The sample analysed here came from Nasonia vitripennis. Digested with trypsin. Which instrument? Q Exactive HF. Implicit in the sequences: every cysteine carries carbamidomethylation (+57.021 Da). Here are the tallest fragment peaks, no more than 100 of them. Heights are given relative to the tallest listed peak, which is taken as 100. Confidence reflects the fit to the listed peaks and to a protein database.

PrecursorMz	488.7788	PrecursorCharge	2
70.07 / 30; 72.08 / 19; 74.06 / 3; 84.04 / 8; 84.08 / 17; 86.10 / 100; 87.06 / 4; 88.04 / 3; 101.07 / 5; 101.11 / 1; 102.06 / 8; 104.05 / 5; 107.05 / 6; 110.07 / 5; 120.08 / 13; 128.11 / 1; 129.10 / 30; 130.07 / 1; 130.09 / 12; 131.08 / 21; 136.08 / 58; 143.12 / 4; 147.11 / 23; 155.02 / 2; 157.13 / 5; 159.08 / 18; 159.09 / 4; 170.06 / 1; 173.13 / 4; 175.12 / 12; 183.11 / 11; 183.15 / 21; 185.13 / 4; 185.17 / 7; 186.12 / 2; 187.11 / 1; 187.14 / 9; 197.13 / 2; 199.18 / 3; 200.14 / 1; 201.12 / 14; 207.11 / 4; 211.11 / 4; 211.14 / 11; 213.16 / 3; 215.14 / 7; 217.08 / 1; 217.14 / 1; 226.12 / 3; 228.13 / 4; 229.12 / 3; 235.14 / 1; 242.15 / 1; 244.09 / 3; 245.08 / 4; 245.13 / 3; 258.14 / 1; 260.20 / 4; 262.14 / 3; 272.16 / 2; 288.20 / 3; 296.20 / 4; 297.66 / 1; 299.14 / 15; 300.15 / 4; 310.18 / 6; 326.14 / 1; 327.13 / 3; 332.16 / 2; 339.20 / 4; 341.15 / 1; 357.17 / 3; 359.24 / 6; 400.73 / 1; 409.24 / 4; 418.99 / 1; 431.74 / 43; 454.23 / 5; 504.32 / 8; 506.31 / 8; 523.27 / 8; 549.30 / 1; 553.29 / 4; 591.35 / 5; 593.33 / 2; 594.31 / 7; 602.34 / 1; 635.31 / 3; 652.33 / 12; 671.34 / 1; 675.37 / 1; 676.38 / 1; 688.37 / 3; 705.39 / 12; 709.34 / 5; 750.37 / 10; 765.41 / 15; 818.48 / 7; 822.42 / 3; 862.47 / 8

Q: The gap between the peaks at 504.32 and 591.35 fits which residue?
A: The residue mass of serine (S) is 87.03, which matches the gap of 87.03.

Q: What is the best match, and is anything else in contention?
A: SALNSPFIK
Confidence: high, 99%

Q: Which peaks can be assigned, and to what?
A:
86.10 → imm L/I
70.07 → imm P
129.10 → y1-18
147.11 → y1
131.08 → a2
159.08 → b2
84.08 → imm K-17
120.08 → imm F
705.39 → y6
130.09 → y1-17
504.32 → y4
818.48 → y7
591.35 → y5
260.20 → y2
87.06 → imm N
688.37 → y6-17
332.16 → SPF internal
272.16 → b3
101.11 → imm K
400.73 → y7-18(2+)

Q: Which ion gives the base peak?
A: The peak at m/z 86.10 belongs to imm L/I, i.e. the immonium ion of leucine or isoleucine.

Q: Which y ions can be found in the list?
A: y1, y2, y4, y5, y6 and y7.